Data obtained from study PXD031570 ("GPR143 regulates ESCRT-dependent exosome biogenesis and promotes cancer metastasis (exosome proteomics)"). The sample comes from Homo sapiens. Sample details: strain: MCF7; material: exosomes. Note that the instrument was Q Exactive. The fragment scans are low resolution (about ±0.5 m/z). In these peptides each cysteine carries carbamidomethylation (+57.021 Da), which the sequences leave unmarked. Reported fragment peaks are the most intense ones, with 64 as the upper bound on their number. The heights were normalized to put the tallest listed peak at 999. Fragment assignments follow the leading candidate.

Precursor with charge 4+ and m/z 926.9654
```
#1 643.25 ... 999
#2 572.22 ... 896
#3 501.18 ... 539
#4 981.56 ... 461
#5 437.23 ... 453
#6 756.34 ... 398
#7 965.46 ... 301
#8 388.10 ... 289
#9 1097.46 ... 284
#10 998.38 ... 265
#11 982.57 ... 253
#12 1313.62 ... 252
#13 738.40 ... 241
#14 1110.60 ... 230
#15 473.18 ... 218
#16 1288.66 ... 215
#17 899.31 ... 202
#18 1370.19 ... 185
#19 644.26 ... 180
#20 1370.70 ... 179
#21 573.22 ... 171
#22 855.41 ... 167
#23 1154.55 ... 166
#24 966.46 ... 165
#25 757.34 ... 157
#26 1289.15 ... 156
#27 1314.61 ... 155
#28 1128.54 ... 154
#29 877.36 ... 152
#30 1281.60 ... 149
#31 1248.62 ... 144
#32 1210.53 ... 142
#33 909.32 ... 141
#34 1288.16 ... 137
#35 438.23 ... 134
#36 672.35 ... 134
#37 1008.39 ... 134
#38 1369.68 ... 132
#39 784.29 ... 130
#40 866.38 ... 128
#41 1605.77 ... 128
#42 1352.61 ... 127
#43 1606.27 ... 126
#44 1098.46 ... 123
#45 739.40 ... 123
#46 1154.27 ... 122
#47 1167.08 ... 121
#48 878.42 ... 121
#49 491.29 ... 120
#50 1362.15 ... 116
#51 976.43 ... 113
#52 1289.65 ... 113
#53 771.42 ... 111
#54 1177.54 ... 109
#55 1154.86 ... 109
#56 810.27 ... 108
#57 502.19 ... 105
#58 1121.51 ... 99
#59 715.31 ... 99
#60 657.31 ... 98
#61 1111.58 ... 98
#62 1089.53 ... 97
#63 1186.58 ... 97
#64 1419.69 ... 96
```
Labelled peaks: no assignments
Best candidate: no peptide assigned